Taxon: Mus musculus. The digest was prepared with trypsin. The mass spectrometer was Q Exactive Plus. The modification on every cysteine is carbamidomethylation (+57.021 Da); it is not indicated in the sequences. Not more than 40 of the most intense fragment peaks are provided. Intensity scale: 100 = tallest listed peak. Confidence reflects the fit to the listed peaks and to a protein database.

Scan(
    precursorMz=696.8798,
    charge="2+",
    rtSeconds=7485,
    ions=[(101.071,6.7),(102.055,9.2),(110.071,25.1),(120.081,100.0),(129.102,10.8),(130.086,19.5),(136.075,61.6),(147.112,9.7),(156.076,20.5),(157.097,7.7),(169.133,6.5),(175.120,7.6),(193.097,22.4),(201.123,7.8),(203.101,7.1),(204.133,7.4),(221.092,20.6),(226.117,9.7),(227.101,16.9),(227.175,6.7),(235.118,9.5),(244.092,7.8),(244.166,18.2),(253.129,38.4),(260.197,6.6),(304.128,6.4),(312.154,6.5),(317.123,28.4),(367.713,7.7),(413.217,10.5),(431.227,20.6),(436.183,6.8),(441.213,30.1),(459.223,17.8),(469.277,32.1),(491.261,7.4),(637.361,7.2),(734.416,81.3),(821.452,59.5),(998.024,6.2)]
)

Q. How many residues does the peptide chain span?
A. Peptide length = 13 residues.

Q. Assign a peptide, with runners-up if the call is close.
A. (-17.03)-QLSFISPPAPQPK [99%]

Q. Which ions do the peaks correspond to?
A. 101.071: immonium Q | 120.081: immonium F | 129.102: y1-H2O | 130.086: y1-NH3 | 147.112: y1 | 201.123: int(LS) | 226.117: int(PQ) | 244.166: y2 | 312.154: b3 | 367.713: y7^2 | 431.227: a4 | 441.213: b4-H2O | 459.223: b4 | 469.277: y4 | 491.261: int(PPAPQ) | 637.361: y6 | 734.416: y7 | 821.452: y8

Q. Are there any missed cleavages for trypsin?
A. Zero.

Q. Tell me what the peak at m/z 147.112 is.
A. mz=147.112; ion=y1; description=the last residue (K), charge 1+

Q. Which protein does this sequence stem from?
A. U4/U6 small nuclear ribonucleoprotein Prp3 (Prpf3, Q922U1), residues 159 to 171.